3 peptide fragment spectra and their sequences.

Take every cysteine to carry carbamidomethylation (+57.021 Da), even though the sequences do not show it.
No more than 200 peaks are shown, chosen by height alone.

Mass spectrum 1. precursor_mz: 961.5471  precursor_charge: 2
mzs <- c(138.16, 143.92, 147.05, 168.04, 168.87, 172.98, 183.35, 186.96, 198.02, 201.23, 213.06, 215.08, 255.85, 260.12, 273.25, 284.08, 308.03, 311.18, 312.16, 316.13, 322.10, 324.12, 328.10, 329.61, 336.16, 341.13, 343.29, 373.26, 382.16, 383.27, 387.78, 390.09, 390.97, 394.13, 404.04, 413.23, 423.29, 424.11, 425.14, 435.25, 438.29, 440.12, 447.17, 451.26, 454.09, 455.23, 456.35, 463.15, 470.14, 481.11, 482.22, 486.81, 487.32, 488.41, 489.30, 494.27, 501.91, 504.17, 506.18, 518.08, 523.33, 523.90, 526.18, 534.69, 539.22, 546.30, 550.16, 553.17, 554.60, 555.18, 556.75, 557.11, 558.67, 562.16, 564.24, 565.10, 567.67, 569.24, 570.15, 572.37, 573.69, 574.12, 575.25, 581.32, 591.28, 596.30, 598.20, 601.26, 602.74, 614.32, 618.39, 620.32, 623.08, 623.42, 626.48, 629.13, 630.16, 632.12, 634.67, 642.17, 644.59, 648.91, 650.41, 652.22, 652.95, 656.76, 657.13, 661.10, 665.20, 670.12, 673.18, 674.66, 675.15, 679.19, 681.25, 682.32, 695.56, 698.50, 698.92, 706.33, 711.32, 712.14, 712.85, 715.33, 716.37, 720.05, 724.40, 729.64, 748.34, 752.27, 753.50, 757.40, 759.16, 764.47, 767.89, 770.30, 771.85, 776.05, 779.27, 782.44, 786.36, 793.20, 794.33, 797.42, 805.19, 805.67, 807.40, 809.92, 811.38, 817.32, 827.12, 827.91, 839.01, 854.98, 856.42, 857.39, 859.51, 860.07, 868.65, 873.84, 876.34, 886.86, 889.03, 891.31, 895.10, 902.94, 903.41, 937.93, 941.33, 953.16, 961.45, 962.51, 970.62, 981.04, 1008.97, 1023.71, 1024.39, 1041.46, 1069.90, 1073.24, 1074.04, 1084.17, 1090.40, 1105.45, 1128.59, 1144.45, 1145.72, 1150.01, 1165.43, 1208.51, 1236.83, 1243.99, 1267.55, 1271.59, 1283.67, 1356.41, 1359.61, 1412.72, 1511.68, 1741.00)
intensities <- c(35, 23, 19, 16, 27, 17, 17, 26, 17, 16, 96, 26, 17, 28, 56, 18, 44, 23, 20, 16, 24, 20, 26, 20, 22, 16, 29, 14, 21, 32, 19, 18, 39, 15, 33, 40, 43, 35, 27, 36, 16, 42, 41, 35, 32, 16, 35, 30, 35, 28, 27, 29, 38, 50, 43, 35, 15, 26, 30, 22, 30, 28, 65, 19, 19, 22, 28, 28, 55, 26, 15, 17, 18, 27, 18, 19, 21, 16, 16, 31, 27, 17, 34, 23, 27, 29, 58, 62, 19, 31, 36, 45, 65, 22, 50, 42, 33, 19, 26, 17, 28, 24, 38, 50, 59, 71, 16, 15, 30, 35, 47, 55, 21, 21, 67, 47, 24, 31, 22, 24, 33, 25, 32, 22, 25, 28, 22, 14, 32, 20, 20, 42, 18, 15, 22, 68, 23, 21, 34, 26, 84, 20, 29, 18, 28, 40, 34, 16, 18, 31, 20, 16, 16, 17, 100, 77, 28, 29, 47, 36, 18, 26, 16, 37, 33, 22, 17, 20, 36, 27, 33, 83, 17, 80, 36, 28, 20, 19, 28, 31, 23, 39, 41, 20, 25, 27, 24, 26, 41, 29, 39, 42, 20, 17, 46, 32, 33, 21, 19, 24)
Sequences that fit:
1. IAPDLENEAIAAIIDLIK - 90%
Mods: none | Explained intensity: 6% | Taxon: Trichodesmium erythraeum
Fragment assignments: y1 at 147.05, y2 at 260.12, y3 at 373.26, y4 at 488.41, y5 at 601.26, y8 at 856.42, y12 at 1283.67, y13 at 1412.72, b12 at 1208.51

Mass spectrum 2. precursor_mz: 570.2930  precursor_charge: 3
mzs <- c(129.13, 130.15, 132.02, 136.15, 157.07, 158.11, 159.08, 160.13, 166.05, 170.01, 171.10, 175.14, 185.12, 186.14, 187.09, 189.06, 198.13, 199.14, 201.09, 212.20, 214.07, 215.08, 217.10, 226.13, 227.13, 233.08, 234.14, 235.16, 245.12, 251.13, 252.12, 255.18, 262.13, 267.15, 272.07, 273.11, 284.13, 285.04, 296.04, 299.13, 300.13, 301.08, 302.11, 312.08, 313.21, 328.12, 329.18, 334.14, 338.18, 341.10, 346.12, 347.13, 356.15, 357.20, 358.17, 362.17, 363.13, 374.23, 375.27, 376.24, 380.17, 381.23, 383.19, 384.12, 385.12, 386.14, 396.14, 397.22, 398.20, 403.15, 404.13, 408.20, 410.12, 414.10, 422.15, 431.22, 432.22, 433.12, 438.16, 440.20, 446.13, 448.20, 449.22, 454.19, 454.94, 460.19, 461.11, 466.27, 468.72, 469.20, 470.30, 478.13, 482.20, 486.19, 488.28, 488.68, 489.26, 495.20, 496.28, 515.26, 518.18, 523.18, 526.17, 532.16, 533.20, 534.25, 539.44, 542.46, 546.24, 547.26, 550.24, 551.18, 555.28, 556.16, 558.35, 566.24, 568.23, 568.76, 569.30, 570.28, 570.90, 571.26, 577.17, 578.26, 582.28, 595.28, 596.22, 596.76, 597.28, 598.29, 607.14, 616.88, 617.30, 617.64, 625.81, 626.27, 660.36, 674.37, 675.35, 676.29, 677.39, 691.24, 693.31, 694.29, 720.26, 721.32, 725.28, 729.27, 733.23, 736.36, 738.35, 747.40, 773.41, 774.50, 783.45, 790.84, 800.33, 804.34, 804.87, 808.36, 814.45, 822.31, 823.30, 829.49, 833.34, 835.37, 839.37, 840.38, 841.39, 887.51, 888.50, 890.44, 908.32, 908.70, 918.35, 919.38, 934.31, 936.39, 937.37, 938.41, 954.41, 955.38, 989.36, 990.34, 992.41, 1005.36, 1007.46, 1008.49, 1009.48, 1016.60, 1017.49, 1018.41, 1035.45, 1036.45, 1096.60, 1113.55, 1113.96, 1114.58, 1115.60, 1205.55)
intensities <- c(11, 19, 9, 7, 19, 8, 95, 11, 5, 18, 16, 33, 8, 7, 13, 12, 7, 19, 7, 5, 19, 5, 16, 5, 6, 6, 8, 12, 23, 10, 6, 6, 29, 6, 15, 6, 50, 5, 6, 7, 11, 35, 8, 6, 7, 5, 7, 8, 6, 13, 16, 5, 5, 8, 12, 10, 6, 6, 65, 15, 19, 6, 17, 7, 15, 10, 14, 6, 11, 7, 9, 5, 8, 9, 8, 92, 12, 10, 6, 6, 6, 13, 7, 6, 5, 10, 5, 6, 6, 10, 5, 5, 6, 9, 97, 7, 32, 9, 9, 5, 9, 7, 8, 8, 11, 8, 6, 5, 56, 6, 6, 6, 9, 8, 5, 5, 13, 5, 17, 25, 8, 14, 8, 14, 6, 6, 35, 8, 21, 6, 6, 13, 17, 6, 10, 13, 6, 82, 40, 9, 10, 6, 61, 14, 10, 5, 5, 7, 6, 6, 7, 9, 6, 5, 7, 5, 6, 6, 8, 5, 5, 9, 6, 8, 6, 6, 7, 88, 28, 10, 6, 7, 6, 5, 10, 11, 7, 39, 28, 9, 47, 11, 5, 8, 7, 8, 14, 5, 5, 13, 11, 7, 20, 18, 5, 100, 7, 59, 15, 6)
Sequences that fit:
1. TDEIHPENVWLLSR - 99%
Mods: none | Explained intensity: 39% | Taxon: Trichodesmium erythraeum
Fragment assignments: y1 at 175.14, y2 at 262.13, y3 at 375.27, y4 at 488.28, y5 at 674.37, y6 at 773.41, y7 at 887.51, y8 at 1016.60, y9 at 1113.55, y10^2 at 626.27, y12^2 at 747.40, y13^2 at 804.87, b2 at 217.10, b3 at 346.12, b5 at 596.22, b6 at 693.31, b7 at 822.31, b8 at 936.39, b8^2 at 469.20, b9 at 1035.45, b9^2 at 518.18, y1-H2O at 157.07, y3-H2O at 357.20, y3-NH3 at 358.17, b3-H2O at 328.12, b5-H2O at 578.26, b8-H2O at 918.35, a2 at 189.06, a4 at 431.22, a5 at 568.23, y2-NH3 or y4^2 at 245.12, imm W at 159.08, y3 iso1 at 376.24, y5 iso1 at 675.35, b6 iso1 at 694.29, y7 iso1 at 888.50, b8 iso1 at 937.37

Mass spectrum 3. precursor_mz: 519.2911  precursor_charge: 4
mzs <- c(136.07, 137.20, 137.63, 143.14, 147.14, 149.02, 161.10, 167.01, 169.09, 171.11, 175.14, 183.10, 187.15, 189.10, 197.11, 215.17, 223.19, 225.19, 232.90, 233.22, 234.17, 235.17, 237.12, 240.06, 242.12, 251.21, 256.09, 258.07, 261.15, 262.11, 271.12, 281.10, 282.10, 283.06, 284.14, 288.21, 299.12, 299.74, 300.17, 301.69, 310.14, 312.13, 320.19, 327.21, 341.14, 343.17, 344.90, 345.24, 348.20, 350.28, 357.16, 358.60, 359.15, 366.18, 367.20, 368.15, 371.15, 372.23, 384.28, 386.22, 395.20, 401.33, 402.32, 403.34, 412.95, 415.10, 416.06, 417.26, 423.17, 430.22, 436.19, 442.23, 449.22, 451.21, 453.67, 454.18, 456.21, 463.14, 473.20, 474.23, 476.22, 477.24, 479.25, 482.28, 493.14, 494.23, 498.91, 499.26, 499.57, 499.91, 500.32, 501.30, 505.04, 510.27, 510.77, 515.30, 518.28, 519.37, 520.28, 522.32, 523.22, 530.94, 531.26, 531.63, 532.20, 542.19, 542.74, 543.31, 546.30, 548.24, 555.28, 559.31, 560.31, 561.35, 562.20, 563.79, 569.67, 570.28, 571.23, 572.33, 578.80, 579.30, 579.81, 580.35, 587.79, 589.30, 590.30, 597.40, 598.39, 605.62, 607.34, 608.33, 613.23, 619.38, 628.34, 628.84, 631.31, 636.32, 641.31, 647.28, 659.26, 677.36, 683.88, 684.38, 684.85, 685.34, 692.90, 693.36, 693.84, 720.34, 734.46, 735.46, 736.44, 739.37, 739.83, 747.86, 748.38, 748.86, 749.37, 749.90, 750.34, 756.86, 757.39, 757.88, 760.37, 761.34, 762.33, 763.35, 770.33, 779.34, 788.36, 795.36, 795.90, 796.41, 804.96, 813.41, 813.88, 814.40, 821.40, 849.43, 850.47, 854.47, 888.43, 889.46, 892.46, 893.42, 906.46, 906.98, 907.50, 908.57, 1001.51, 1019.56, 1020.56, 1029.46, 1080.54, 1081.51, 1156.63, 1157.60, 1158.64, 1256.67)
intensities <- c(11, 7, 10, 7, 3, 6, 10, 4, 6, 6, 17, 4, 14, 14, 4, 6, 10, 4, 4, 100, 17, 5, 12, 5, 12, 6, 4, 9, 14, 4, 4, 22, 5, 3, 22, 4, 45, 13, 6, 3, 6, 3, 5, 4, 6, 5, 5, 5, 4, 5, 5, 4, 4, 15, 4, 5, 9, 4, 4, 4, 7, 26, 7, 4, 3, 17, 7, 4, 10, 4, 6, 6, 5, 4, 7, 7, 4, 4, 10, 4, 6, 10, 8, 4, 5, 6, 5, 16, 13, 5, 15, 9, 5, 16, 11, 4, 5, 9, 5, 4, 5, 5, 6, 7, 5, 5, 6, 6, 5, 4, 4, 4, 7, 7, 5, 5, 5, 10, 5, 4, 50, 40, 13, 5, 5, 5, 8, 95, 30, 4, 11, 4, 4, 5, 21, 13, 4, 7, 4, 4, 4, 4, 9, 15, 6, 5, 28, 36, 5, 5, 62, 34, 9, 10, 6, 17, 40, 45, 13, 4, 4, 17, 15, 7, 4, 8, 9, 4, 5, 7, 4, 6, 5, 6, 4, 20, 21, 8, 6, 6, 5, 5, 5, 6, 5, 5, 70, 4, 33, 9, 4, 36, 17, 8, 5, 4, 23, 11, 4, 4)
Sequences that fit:
1. FISTLQEVHIGDHPVLIR - 99%
Mods: none | Explained intensity: 38% | Taxon: Trichodesmium erythraeum
Fragment assignments: y1 at 175.14, y2 at 288.21, y3 at 401.33, y4 at 500.32, y5 at 597.40, y5^2 at 299.12, y6 at 734.46, y7 at 849.43, y8 at 906.46, y9 at 1019.56, y9^2 at 510.27, y10 at 1156.63, y10^2 at 578.80, y11^2 at 628.34, y12^2 at 693.36, y13^2 at 756.86, y14^2 at 813.41, b2 at 261.15, b3 at 348.20, b4 at 449.22, b13^2 at 739.37, y12-H2O^2 at 683.88, a2 at 233.22, a3 at 320.19, y3 iso1 at 402.32, y5 iso1 at 598.39, y6 iso1 at 735.46, y9 iso1 at 1020.56, y10 iso1 at 1157.60

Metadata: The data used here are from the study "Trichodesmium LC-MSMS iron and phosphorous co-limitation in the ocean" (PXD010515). Sample source (organism): Trichodesmium erythraeum IMS101. Experimental condition: strain: IMS101. enzyme=trypsin. Data acquired on Orbitrap Fusion. Low-resolution MS/MS; allow 0.5 m/z on fragment masses.